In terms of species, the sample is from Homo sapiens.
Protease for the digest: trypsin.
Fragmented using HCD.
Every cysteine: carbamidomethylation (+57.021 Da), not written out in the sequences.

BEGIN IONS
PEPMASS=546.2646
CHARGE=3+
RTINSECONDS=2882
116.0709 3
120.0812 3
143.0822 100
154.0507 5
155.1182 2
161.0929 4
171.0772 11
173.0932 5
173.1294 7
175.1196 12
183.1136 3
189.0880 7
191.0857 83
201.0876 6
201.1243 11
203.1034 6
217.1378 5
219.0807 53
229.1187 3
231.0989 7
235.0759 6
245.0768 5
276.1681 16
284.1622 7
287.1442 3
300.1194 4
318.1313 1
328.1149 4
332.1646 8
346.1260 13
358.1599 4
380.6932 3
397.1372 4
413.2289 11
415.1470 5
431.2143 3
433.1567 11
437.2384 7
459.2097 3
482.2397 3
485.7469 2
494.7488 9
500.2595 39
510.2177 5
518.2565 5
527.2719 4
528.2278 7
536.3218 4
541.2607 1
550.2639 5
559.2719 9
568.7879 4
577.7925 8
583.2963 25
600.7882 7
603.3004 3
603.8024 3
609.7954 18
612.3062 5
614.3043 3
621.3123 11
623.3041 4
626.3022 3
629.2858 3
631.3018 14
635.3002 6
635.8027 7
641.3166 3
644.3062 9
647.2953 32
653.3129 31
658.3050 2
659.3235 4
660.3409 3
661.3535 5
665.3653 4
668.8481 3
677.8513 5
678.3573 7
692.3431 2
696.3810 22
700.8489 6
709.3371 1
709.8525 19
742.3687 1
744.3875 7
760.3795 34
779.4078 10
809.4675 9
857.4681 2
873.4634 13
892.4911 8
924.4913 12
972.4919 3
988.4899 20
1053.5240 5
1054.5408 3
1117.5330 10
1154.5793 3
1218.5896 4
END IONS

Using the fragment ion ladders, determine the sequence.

Precursor record: m/z 546.2646 | charge 3+ | neutral mass 1635.772 Da.

y ladder, starting at 19.018 for water plus a proton, read from the C-terminus:
y1 175.1196: +156.1018 = R
y2 276.1681: +101.0485 = T
y3 413.2289: +137.0608 = H
y4 500.2595: +87.0306 = S
y5 647.2953: +147.0358 = M(+15.99)
y6 760.3795: +113.0842 = L/I
y7 873.4634: +113.0839 = L/I
y8 988.4899: +115.0265 = D
y9 1117.5330: +129.0431 = E
y10 1218.5896: +101.0566 = T
Delta (MH+ - last y): 418.19 = a gap that this step does not resolve

Here is the b series, read from the N-terminus and starting from a proton (1.007):
b2 219.0807: +218.0734 = a gap, perhaps A + M(+15.99), or M + S
b3 332.1646: +113.0839 = L/I

The complement of y 1218.5896 lies 87.03 from b 332.1646: S

Reading, N- to C-terminus: [218.0734 Da]LSTEDLLM(ox)SHTR (unresolved stretches are given as masses). Read L as L or I.

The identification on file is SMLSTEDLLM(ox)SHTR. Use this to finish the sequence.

The gap of 218.0734 is SM, calculated 218.073.
The peptide's calculated mass is 1635.760 Da.

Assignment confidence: near certain, 99%
Peaks accounted for:
mz,ion
175.12,y1+
276.17,y2+
413.23,y3+
500.26,y4+
647.30,y5+
760.38,y6+
380.69,y6++
873.46,y7+
437.24,y7++
988.49,y8+
494.75,y8++
1117.53,y9+
559.27,y9++
1218.59,y10+
609.80,y10++
653.31,y11++
709.85,y12++
219.08,b2+
332.16,b3+
583.30,y5-CH4SO+
629.29,y5-H2O+
696.38,y6-CH4SO+
742.37,y6-H2O+
809.47,y7-CH4SO+
924.49,y8-CH4SO+
485.75,y8-H2O++
527.27,y9-CH4SO++
550.26,y9-H2O++
1154.58,y10-CH4SO+
577.79,y10-CH4SO++
600.79,y10-H2O++
621.31,y11-CH4SO++
644.31,y11-H2O++
677.85,y12-CH4SO++
700.85,y12-H2O++
191.09,a2+
161.09,int ST-CO
171.08,int ST-H2O
173.13,int LS-CO
183.11,int LS-H2O
189.09,int ST
201.12,int LS
203.10,int TE-CO
229.12,int DL
231.10,int TE
235.08,int M(ox)S
245.08,int ED
300.12,int STE-H2O
318.13,int STE
328.11,int TED-H2O
346.13,int TED
358.16,int EDL
431.21,int LSTE
433.16,int STED
459.21,int TEDL
678.36,y12-CH4SO++ 13C